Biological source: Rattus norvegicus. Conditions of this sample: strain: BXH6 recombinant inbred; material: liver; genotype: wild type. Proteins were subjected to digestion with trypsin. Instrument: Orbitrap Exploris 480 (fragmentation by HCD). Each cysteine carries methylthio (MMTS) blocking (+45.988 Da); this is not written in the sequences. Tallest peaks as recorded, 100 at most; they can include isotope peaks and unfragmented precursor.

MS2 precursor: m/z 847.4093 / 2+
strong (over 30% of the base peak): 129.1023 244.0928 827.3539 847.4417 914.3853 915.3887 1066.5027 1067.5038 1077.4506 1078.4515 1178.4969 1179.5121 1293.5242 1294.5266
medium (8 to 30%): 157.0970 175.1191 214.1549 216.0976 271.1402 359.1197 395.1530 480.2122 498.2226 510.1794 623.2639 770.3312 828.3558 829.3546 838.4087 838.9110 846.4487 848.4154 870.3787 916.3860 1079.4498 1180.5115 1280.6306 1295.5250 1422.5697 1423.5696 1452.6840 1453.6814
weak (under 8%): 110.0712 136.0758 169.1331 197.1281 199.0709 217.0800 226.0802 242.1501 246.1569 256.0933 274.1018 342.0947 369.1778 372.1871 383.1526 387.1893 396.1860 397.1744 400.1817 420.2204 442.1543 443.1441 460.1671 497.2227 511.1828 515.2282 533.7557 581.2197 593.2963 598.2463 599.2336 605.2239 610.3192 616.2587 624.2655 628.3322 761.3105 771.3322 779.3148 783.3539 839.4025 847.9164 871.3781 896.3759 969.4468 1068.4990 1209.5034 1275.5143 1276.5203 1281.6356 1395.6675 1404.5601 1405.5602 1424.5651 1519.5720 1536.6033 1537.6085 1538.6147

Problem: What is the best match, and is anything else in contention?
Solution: QIGDTLPVSCTISASR (probable)

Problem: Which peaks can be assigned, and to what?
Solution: 175.1191 y1 +R, 420.2204 y4 +SAS, 783.3539 y7 +CTI, 870.3787 y8 +S, 969.4468 y9 +V, 1066.5027 y10 +P, 533.7557 y10 2+, 1280.6306 y12 +TL, 1395.6675 y13 +D, 1452.6840 y14 +G, 242.1501 b2 +QI, 628.3322 b6, 396.1860 b4-H2O, 397.1744 b4-NH3, 498.2226 b5-NH3, 610.3192 b6-H2O, 214.1549 a2, 838.4087 precursor-H2O 2+, 256.0933 internal GDT-H2O, 274.1018 internal GDT, 387.1893 internal IGDT, 838.9110 precursor-H2O 2+ isotope, 871.3781 y8 isotope, 1067.5038 y10 isotope, 1068.4990 y10 2nd isotope, 1281.6356 y12 isotope, 1453.6814 y14 isotope
Probably co-isolated: GVNEDTYSGFLDCAR/2 at m/z 846.86, with 157.0970 b2, 246.1569 y2, 271.1402 b3, 395.1530 y3, 400.1817 b4, 510.1794 y4, 616.2587 b6, 623.2639 y5, 770.3312 y6, 827.3539 y7, 914.3853 y8, 1077.4506 y9, 1178.4969 y10, 1293.5242 y11, 1422.5697 y12, 1536.6033 y13